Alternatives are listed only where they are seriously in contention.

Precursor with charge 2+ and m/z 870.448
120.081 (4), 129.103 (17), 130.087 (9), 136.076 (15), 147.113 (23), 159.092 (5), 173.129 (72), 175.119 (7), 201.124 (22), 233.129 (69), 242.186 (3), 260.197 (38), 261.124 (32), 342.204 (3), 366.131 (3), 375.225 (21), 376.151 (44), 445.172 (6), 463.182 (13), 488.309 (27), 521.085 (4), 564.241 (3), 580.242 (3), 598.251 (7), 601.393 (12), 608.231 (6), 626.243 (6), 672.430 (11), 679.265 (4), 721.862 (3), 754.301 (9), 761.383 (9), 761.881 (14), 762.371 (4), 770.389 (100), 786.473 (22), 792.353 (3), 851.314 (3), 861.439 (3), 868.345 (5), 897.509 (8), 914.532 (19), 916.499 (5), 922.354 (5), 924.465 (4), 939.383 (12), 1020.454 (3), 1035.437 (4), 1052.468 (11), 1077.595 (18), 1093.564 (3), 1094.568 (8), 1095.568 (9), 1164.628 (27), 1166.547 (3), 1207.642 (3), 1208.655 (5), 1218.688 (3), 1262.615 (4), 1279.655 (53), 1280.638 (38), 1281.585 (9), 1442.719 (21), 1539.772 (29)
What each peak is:
770.389: y13^2
173.129: a2
233.129: internal-PY-28
1279.655: y11
376.151: internal-PYD
1280.638: y11+i
260.197: y2
261.124: internal-PY
1539.772: y13
1164.628: y10
488.309: y4
147.113: y1
201.124: b2
786.473: y7
375.225: y3
1442.719: y12
914.532: y8
1077.595: y9
129.103: y1-18
136.076: Imm-Y
761.881: y13-17^2
463.182: internal-PYDS
601.393: y5
672.430: y6
130.087: y1-17
761.383: y13-18^2
754.301: internal-PYDSYQ
897.509: y8-17
626.243: internal-PYDSY
762.371: y13-17^2+i
721.862: y12^2
366.131: internal-YDS
242.186: y2-18
861.439: p-18^2
342.204: internal-ILD
First choice: TVPYDSYQNAILDLK, very high
Formula: C79H122N18O26 | Monoisotopic mass: 1738.8778 Da | Explained intensity: 84% | Cleavages seen: 13 of 14 | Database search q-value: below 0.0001 | Protein match: Arginine ABC transporter substrate-binding protein (GPY51_00465, A0A6L9JF75) | Residues: 152-166 | Order not fixed by the main ion series: T1-V2

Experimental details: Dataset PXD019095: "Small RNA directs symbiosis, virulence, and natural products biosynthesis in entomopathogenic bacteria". Origin (species): Photorhabdus laumondii. The peptides result from digestion with trypsin. MS instrument: Q Exactive.